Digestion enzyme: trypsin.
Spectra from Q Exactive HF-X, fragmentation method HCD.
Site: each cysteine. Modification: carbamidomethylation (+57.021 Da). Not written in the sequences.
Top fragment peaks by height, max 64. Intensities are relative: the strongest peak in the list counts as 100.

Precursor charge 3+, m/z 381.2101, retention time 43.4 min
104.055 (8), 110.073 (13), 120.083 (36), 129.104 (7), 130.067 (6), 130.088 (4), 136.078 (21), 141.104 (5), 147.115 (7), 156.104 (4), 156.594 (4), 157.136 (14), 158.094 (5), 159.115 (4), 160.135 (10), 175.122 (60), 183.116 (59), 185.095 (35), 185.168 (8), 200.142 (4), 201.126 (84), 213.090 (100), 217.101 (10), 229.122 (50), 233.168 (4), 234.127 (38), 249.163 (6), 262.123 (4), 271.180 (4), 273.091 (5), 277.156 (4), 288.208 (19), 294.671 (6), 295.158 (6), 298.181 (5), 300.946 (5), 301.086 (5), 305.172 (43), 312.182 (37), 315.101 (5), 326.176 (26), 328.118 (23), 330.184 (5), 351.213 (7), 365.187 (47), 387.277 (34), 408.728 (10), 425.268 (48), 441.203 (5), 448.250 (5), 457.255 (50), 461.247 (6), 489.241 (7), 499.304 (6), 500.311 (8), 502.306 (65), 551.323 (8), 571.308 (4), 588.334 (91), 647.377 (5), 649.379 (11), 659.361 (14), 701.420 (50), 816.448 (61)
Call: LDPDIYLHR
Probability correct: 99%
Other candidates: -
Mods: none
Formula: C52H80N14O15
Monoisotopic mass: 1140.5928 Da
Precursor mass error: +13.7 ppm
Explained intensity: 64%
Cleavages seen: 7 of 8
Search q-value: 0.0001
Protein match: Carnitine transport ATP-binding protein OpuCA (opuCA, A0A1D2LR35)
Position in protein: 123-131
Neutral mass: 1140.608 Da
Residues the ladder does not order: L1-D2
Fragment matches:
213.090: internal DP
588.334: y4
201.126: a2
816.448: y6
175.122: y1
457.255: y7++
229.122: b2
701.420: y5
425.268: y3
305.172: y7+++
312.182: y2
185.095: internal DP-CO
326.176: b3
328.118: internal DPD
136.078: Imm-Y
110.073: Imm-H
408.728: y6++
489.241: internal PDIY
351.213: y5++
295.158: y2-NH3
249.163: internal IY-CO
294.671: y4++
448.250: y7-H2O++
298.181: a3
441.203: b4
158.094: y1-NH3
277.156: internal IY
156.594: y2++
571.308: y4-NH3